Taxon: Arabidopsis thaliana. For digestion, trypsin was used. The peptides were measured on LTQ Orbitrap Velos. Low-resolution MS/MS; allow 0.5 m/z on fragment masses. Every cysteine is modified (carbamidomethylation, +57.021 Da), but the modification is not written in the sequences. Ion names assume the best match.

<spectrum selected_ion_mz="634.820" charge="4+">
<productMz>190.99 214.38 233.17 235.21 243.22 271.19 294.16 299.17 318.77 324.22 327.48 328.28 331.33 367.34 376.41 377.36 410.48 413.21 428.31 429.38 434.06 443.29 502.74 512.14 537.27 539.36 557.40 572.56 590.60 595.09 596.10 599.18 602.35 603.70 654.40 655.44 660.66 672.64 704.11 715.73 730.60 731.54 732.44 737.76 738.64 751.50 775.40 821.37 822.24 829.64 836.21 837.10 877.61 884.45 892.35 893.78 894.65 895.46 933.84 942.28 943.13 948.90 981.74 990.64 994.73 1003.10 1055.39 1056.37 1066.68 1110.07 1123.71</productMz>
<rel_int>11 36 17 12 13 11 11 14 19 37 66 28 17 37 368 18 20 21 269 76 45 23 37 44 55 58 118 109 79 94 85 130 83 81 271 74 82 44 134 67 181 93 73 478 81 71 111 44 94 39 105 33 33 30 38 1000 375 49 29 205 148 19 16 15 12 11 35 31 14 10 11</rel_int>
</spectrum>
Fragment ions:
428.31: y4
557.40: y5 +E
654.40: y6 +P
751.50: y7 +P
376.41: y7++
737.76: y21+++
775.40: y22+++ +L
537.27: b6
836.21: b17++
893.78: b18++ +D
942.28: b19++ +P
1055.39: b21++ +PE
704.11: b21+++
539.36: y5-H2O
429.38: y4 iso1
655.44: y6 iso1
Peptide: GGVLPLDHGPN[+0.9840]GHTIGFDPPEPVGR
ID confidence: 45%
Competing matches: none found